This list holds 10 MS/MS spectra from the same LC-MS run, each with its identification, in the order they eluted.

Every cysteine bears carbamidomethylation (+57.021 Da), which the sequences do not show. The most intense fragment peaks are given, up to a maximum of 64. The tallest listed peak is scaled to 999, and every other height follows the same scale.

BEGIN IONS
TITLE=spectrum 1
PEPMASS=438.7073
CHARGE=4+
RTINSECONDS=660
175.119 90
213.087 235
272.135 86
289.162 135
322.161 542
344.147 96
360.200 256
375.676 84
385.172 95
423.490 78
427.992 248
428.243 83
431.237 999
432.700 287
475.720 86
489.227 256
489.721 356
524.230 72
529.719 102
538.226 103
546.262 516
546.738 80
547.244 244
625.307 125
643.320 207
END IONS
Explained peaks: 175.12 [y1] | 289.16 [y2] | 360.20 [y3] | 431.24 [y4] | 546.26 [y5] | 643.32 [y6] | 322.16 [y6^2+] | 272.14 [y2-NH3] | 625.31 [y6-H2O] | 385.17 [b3-H2O] | 375.68 [b6-NH3^2+] | 432.70 [b7-NH3^2+] | 489.23 [b8-H2O^2+] | 489.72 [b8-NH3^2+] | 546.74 [b9-NH3^2+] | 213.09 [internal PD]
Peptide: QHHHLNNNNPDAANR
Conf.: strong, 90%

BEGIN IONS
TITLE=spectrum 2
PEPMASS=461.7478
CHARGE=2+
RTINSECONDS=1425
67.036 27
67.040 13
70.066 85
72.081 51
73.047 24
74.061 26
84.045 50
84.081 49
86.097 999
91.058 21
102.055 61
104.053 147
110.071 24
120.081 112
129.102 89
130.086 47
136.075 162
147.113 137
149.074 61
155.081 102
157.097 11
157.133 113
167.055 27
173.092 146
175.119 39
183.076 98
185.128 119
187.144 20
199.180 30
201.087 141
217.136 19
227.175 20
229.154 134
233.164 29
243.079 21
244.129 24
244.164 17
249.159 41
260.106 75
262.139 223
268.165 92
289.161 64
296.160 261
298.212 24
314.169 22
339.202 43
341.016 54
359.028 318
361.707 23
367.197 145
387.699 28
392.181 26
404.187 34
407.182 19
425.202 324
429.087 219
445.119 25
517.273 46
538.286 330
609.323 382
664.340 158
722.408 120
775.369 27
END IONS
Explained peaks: 147.11 [y1] | 262.14 [y2] | 425.20 [y3] | 538.29 [y4] | 609.32 [y5] | 722.41 [y6] | 361.71 [y6^2+] | 201.09 [b2] | 314.17 [b3] | 129.10 [y1-H2O] | 130.09 [y1-NH3] | 244.13 [y2-H2O] | 183.08 [b2-H2O] | 296.16 [b3-H2O] | 367.20 [b4-H2O] | 102.06 [a1] | 173.09 [a2] | 157.13 [internal AL-CO] | 185.13 [internal AL] | 298.21 [internal LAL] | 392.18 [internal LYD] | 84.05 [immonium E-H2O] | 84.08 [immonium K-NH3] | 86.10 [immonium L/I] | 136.08 [immonium Y]
Peptide: EALALYDK
Conf.: very strong, 99%

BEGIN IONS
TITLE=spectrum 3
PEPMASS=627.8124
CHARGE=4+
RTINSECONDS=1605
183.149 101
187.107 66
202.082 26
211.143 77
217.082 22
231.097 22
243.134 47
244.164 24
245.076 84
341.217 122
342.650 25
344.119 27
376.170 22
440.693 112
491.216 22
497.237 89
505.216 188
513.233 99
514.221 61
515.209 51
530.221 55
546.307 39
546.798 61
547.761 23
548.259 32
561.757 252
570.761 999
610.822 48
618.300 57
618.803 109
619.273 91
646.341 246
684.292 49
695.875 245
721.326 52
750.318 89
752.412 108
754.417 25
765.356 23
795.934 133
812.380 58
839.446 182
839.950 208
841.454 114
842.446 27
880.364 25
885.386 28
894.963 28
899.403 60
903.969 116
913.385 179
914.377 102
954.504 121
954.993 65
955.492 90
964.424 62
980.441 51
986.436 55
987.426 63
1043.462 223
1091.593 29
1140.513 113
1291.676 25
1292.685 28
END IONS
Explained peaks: 754.42 [y7] | 841.45 [y8] | 1091.59 [y10] | 546.31 [y10^2+] | 610.82 [y11^2+] | 1291.68 [y12] | 646.34 [y12^2+] | 695.88 [y13^2+] | 752.41 [y14^2+] | 795.93 [y15^2+] | 839.45 [y16^2+] | 903.97 [y17^2+] | 954.50 [y18^2+] | 187.11 [b2] | 530.22 [b5] | 894.96 [y17-H2O^2+] | 684.29 [b7-H2O] | 344.12 [internal NND] | 839.95 [y16^2+ iso1] | 1292.69 [y12 iso1]
Peptide: VSNNDATESSLVAEHLSAQHSAIK
Conf.: very strong, 99%
Apparently also in the isolation window: IPGSSGELHDEL (2+, m/z 627.30): 211.14 [b2] | 376.17 [y3] | 513.23 [y4] | 812.38 [y7] | 986.44 [y9] | 1043.46 [y10] | 1140.51 [y11]

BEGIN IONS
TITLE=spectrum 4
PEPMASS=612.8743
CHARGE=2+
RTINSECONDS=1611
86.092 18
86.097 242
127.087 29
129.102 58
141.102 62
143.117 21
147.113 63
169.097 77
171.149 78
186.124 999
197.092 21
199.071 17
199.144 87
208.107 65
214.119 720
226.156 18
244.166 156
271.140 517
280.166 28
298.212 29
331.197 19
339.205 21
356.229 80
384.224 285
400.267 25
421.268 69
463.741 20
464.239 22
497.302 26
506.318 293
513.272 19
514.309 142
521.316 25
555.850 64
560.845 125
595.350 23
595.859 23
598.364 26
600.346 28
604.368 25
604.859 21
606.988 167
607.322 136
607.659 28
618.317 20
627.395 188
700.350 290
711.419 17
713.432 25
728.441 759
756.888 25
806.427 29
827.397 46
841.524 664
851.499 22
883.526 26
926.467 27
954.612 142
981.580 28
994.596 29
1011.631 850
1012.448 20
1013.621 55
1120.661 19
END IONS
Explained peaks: 147.11 [y1] | 244.17 [y2] | 400.27 [y3] | 514.31 [y4] | 627.40 [y5] | 728.44 [y6] | 841.52 [y7] | 421.27 [y7^2+] | 954.61 [y8] | 1011.63 [y9] | 506.32 [y9^2+] | 555.85 [y10^2+] | 214.12 [b2] | 271.14 [b3] | 384.22 [b4] | 981.58 [b9] | 129.10 [y1-H2O] | 226.16 [y2-H2O] | 711.42 [y6-NH3] | 994.60 [y9-NH3] | 197.09 [b2-NH3] | 186.12 [a2] | 356.23 [a4] | 86.10 [immonium L/I]
Peptide: NVGLITLNRPK
Conf.: very strong, 99%

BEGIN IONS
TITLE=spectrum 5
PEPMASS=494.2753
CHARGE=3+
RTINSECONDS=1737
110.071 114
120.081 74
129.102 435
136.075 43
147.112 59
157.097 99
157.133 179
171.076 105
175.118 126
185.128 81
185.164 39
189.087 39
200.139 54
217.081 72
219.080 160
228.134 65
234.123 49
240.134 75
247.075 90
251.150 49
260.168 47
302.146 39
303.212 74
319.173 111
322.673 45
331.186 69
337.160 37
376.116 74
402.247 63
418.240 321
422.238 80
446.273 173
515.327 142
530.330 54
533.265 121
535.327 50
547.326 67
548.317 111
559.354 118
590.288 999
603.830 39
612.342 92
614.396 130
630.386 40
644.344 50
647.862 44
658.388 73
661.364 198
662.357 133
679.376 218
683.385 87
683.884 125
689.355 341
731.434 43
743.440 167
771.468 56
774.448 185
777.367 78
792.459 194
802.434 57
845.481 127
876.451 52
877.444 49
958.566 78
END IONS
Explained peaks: 175.12 [y1] | 319.17 [y3] | 418.24 [y4] | 533.27 [y5] | 590.29 [y6] | 689.36 [y7] | 802.43 [y8] | 612.34 [y12^2+] | 679.38 [b6] | 792.46 [b7] | 302.15 [y3-NH3] | 603.83 [y12-NH3^2+] | 240.13 [b2-H2O] | 547.33 [b5-H2O] | 661.36 [b6-H2O] | 331.19 [b6-H2O^2+] | 774.45 [b7-H2O] | 129.10 [internal VG-CO] | 157.10 [internal VG] | 200.14 [internal IN-CO] | 228.13 [internal IN] | 422.24 [internal PPIN]
Peptide: EKPPINIVGDVSGR
Conf.: very strong, 99%
Apparently also in the isolation window: IAAQHLNTAISALR (3+, m/z 493.62): 185.13 [b2] | 446.27 [y4] | 559.35 [y5] | 845.48 [y8] | 958.57 [y9]

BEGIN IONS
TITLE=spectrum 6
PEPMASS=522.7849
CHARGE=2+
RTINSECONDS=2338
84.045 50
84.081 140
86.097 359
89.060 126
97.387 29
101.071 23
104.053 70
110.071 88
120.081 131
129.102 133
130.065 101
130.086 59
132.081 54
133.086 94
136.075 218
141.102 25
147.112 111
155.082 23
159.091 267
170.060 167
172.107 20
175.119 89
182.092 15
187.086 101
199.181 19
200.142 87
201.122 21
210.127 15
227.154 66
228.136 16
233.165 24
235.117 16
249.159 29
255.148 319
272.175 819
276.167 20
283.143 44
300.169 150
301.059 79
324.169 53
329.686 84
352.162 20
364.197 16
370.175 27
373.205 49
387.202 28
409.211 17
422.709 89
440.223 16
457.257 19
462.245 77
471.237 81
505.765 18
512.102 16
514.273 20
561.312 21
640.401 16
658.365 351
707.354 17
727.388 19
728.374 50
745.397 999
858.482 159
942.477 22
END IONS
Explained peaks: 175.12 [y1] | 276.17 [y2] | 462.25 [y3] | 561.31 [y4] | 658.37 [y5] | 329.69 [y5^2+] | 745.40 [y6] | 373.21 [y6^2+] | 858.48 [y7] | 300.17 [b2] | 387.20 [b3] | 727.39 [y6-H2O] | 728.37 [y6-NH3] | 364.20 [y6-H2O^2+] | 272.18 [a2] | 514.27 [p-NH3^2+] | 201.12 [internal IS] | 86.10 [immonium L/I] | 159.09 [immonium W]
Peptide: WISPVWTR
Conf.: very strong, 99%

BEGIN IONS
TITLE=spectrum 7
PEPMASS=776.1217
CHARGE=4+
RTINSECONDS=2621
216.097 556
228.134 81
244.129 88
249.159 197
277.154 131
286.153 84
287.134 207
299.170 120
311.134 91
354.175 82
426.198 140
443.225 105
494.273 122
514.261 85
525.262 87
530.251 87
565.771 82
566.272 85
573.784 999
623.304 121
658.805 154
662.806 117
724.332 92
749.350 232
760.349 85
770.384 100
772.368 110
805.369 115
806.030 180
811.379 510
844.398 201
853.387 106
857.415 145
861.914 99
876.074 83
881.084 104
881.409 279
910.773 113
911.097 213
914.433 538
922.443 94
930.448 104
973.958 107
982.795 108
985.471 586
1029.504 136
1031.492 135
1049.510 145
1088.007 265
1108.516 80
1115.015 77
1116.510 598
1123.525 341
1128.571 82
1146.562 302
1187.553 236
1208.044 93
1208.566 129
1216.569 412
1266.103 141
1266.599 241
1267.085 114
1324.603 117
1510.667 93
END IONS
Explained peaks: 494.27 [y4] | 623.30 [y5] | 770.38 [y6] | 857.42 [y7] | 914.43 [y8] | 985.47 [y9] | 1116.51 [y10] | 1187.55 [y11] | 1324.60 [y12] | 662.81 [y12^2+] | 1510.67 [y14] | 805.37 [y15^2+] | 861.91 [y16^2+] | 930.45 [y17^2+] | 973.96 [y18^2+] | 1088.01 [y20^2+] | 1123.53 [y21^2+] | 749.35 [y21^3+] | 1216.57 [y22^2+] | 811.38 [y22^3+] | 1266.10 [y23^2+] | 844.40 [y23^3+] | 910.77 [y25^3+] | 244.13 [b3] | 443.23 [b5] | 1115.02 [y21-NH3^2+] | 1208.04 [y22-NH3^2+] | 354.18 [b4-H2O] | 426.20 [b5-NH3] | 216.10 [internal SQ] | 228.13 [internal QV] | 286.15 [internal VW] | 287.13 [internal SQA] | 299.17 [internal AQV] | 1266.60 [y23^2+ iso1]
Peptide: GVSQAQVWANNSHLVADHAMAGSFETAFR
Conf.: very strong, 99%

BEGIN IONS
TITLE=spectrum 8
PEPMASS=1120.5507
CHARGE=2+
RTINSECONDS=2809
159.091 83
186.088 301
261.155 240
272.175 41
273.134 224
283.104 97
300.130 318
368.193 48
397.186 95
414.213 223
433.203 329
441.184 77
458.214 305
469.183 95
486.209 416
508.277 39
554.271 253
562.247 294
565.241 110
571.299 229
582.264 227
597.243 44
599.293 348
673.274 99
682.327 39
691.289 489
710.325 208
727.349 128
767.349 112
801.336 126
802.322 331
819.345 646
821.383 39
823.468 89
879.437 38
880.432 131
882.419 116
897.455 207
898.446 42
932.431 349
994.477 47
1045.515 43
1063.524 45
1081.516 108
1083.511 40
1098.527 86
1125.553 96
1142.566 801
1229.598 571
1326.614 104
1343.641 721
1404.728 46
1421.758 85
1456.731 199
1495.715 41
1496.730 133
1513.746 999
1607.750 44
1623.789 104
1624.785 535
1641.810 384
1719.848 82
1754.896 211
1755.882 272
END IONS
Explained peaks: 261.16 [y2] | 433.20 [y4] | 562.25 [y5] | 691.29 [y6] | 819.35 [y7] | 932.43 [y8] | 1045.52 [y9] | 1142.57 [y10] | 1229.60 [y11] | 1343.64 [y12] | 1456.73 [y13] | 1513.75 [y14] | 1641.81 [y15] | 1754.90 [y16] | 186.09 [b2] | 300.13 [b3] | 486.21 [b4] | 599.29 [b5] | 727.35 [b6] | 897.46 [b8] | 1098.53 [b10] | 1421.76 [b13] | 673.27 [y6-H2O] | 801.34 [y7-H2O] | 802.32 [y7-NH3] | 1326.61 [y12-NH3] | 1496.73 [y14-NH3] | 1623.79 [y15-H2O] | 1624.79 [y15-NH3] | 283.10 [b3-NH3] | 469.18 [b4-NH3] | 582.26 [b5-NH3] | 710.33 [b6-NH3] | 767.35 [b7-NH3] | 879.44 [b8-H2O] | 880.43 [b8-NH3] | 994.48 [b9-NH3] | 1404.73 [b13-NH3] | 458.21 [a4] | 571.30 [a5] | 414.21 [internal NWL] | 159.09 [immonium W]
Peptide: GQNWLQGLNSPLIQEEGDNK
Conf.: very strong, 99%

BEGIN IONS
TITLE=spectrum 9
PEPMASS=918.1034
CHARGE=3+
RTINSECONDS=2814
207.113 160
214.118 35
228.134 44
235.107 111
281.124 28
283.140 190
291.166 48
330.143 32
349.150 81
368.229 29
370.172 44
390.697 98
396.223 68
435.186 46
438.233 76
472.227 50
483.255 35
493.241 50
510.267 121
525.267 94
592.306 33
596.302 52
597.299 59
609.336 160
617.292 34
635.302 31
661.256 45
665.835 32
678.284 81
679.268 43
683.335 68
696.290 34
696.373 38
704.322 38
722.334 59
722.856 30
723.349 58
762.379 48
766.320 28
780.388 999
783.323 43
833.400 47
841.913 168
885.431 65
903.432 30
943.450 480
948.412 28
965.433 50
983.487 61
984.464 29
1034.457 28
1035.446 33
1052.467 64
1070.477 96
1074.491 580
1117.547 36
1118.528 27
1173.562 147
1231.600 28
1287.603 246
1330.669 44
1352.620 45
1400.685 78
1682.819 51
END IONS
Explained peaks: 291.17 [y3] | 438.23 [y4] | 525.27 [y5] | 596.30 [y6] | 683.34 [y7] | 780.39 [y8] | 390.70 [y8^2+] | 943.45 [y9] | 472.23 [y9^2+] | 1074.49 [y10] | 1173.56 [y11] | 1287.60 [y12] | 1400.69 [y13] | 1682.82 [y16] | 841.91 [y16^2+] | 885.43 [y17^2+] | 235.11 [b2] | 349.15 [b3] | 783.32 [b7] | 1070.48 [b10] | 1352.62 [b13] | 762.38 [y8-H2O] | 635.30 [y12-H2O^2+] | 833.40 [y16-NH3^2+] | 678.28 [b6-H2O] | 679.27 [b6-NH3] | 965.43 [b9-H2O] | 1052.47 [b10-H2O] | 207.11 [a2] | 214.12 [internal NV] | 228.13 [internal IN] | 283.14 [internal PGQ] | 370.17 [internal SPGQ] | 396.22 [internal PGQI] | 435.19 [internal PSYS] | 510.27 [internal PGQIN] | 609.34 [internal PGQINV]
Peptide: SFNPSYSSLSPGQINVMYPSASFGSK
Conf.: very strong, 99%

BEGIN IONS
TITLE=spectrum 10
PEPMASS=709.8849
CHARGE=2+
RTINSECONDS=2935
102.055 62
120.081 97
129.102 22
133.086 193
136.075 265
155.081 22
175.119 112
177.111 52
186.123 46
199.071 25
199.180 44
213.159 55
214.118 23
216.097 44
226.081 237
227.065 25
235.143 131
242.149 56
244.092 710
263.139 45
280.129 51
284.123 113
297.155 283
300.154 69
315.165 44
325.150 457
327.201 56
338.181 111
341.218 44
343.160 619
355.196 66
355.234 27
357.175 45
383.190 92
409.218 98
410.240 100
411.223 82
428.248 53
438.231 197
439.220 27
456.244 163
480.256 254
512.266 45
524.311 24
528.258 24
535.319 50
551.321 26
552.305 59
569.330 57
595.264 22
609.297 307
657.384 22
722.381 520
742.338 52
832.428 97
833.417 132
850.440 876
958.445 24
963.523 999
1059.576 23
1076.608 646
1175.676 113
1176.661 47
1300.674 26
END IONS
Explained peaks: 175.12 [y1] | 338.18 [y2] | 409.22 [y3] | 480.26 [y4] | 609.30 [y5] | 722.38 [y6] | 850.44 [y7] | 963.52 [y8] | 1076.61 [y9] | 1175.68 [y10] | 244.09 [b2] | 343.16 [b3] | 456.24 [b4] | 569.33 [b5] | 832.43 [y7-H2O] | 833.42 [y7-NH3] | 1059.58 [y9-NH3] | 226.08 [b2-H2O] | 227.07 [b2-NH3] | 325.15 [b3-H2O] | 438.23 [b4-H2O] | 439.22 [b4-NH3] | 551.32 [b5-H2O] | 552.31 [b5-NH3] | 102.06 [a1] | 216.10 [a2] | 315.17 [a3] | 428.25 [a4] | 186.12 [internal NV-CO] | 213.16 [internal VL] | 214.12 [internal NV] | 242.15 [internal LQ] | 327.20 [internal NVL] | 355.23 [internal LLQ] | 136.08 [immonium Y]
Peptide: ENVLLQLEAAYR
Conf.: very strong, 99%

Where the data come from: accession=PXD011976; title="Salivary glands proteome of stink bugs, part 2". The specimen is from Nezara viridula. Salivary glands from four mature females dissected, crushed and sonicated in extraction buffer; reduced, alkylated, cleaned up with a 2D Clean-Up Kit, digested in solution with trypsin; LC-MS/MS on Q Exactive Plus, positive ion mode. Sample details: material: salivary glands; sex and stage: mature female; extract: soluble protein extract, trypsin digest. Cleaved with trypsin. Spectra were acquired on Q Exactive Plus.